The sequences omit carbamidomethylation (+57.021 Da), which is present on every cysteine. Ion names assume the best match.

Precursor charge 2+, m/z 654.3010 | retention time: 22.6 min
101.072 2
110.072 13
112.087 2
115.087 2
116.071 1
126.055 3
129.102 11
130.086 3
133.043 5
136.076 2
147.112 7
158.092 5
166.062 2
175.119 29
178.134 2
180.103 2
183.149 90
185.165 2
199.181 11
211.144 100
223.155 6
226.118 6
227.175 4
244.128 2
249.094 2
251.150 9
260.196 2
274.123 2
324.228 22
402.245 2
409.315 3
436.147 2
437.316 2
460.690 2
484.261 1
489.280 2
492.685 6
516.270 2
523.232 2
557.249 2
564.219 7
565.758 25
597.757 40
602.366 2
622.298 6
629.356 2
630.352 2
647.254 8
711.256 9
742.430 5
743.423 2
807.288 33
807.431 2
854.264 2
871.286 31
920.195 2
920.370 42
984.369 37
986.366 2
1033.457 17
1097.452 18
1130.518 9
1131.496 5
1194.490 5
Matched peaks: y1 +R = 175.12 | y4 +CND = 564.22 | y5 +M[+15.9949] = 711.26 | y6 +C = 871.29 | y6²⁺ = 436.15 | y7 +I = 984.37 | y7²⁺ = 492.69 | y8 +I = 1097.45 | y9²⁺ +P = 597.76 | b2 +IP = 211.14 | b3 +I = 324.23 | b4 +I = 437.32 | y1-NH3 = 158.09 | y5-CH4SO = 647.25 | y6-CH4SO = 807.29 | y6-NH3 = 854.26 | y7-CH4SO = 920.37 | y7-CH4SO²⁺ = 460.69 | y8-CH4SO = 1033.46 | y9-CH4SO²⁺ = 565.76 | a2 = 183.15 | a4 = 409.32 | parent-CH4SO²⁺ = 622.30 | internal II-CO = 199.18 | internal II = 227.18 | internal IC = 274.12 | internal PIIC = 484.26 | imm R-NH3 = 112.09 | imm C(cam) = 133.04
Likeliest peptide: IPIICM[+15.9949]CNDR
Reliability: 0.99
PTMs: oxidation on M6 | Molecular formula: C52H90N16O17S3 | Precursor mass error: +3.2 ppm | Explained intensity: 81% | Backbone bonds with an ion: 7 of 9 | Species: Homo sapiens | Residues the ladder does not order: C7-D9

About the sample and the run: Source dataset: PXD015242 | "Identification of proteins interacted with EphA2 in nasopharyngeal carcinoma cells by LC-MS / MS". The sample originates from Homo sapiens. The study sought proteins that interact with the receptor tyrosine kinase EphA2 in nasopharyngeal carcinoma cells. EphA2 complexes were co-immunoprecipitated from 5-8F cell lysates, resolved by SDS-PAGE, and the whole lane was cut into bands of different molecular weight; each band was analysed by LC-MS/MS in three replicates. NP-40 lysates of 5-8F cells; anti-EphA2 co-immunoprecipitation with Protein G-Sepharose; SDS-PAGE with Coomassie staining; gel bands excised and in-gel trypsin digested; nanoLC-MS/MS on Q Exactive; Mascot search against Swiss-Prot human. Conditions of this sample: strain: 5-8F nasopharyngeal carcinoma cell line; material: cell lysate; health: nasopharyngeal carcinoma; extract: anti-EphA2 co-immunoprecipitate, SDS-PAGE in-gel tryptic digest. The proteins were cleaved with trypsin. Instrument: Q Exactive; fragmentation: HCD.